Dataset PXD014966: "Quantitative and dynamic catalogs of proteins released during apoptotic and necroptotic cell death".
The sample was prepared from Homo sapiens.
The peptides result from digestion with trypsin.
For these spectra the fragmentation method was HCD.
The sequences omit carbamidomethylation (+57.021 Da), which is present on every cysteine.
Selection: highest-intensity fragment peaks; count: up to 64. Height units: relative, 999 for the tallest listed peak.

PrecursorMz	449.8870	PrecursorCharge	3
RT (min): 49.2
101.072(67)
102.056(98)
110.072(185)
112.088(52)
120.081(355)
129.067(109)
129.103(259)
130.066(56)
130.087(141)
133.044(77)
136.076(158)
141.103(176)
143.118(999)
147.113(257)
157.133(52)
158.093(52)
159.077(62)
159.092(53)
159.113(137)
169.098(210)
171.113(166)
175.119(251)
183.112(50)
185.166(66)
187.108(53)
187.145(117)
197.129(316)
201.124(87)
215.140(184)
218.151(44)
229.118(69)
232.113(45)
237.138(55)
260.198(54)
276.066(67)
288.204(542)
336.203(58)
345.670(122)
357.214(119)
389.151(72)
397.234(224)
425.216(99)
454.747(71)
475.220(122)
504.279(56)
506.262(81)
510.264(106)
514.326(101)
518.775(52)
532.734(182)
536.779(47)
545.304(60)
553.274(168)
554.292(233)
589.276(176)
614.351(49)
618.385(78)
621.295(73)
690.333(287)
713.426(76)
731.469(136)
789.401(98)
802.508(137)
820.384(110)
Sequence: GILDCVHQSYR (0.99)
Molecular formula: C57H90N18O18S
Precursor mass error: -0.7 ppm
Intensity explained: 37%
Backbone bonds with an ion: 8 of 10
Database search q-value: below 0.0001
From protein: Mitochondrial basic amino acids transporter (SLC25A29, Q8N8R3)
Position in protein: 230-240
Neutral mass: 1346.639 Da
Annotated peaks: immonium Q (101.072), immonium H (110.072), immonium R-NH3 (112.088), immonium C(cam) (133.044), immonium Y (136.076), a2 (143.118), y1-NH3 (158.093), b2 (171.113), y1 (175.119), y5 2+ (345.670), internal-LDC (389.151), y3 (425.216), y7 2+ (475.220), y8 2+ (532.734), y4 (553.274), y9 2+ (589.276), y5 (690.333), y6 (789.401)